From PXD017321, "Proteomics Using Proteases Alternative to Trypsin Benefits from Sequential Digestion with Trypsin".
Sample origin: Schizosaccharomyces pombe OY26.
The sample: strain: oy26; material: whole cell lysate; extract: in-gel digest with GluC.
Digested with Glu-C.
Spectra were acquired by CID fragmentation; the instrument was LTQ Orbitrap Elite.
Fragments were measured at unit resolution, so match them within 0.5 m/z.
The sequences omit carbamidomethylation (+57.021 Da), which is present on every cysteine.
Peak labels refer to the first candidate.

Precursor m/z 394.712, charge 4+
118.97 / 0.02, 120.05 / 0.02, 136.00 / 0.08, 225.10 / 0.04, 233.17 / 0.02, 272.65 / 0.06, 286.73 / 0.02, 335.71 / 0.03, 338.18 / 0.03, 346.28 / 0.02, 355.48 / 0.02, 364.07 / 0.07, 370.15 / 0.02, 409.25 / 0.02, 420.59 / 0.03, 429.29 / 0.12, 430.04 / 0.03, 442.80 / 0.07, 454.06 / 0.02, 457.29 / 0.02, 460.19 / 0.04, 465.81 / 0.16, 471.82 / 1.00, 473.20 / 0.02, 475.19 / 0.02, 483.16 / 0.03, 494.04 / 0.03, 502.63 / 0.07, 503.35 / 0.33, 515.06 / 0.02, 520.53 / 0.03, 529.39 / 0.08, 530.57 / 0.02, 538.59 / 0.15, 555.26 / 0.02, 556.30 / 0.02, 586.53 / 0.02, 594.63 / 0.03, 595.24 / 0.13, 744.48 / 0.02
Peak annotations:
ion	m/z
y6	744.48
y7 2+	429.29
y9 2+	538.59
y10 2+	595.24
y12 3+	471.82
b4-H2O	483.16
Proposed peptides:
1) YSHLAFINTPRKE (0.99)
Intensity explained: 49%
Bonds covered: 5 of 12
Taxon: Schizosaccharomyces pombe
Measured neutral mass: 1574.819 Da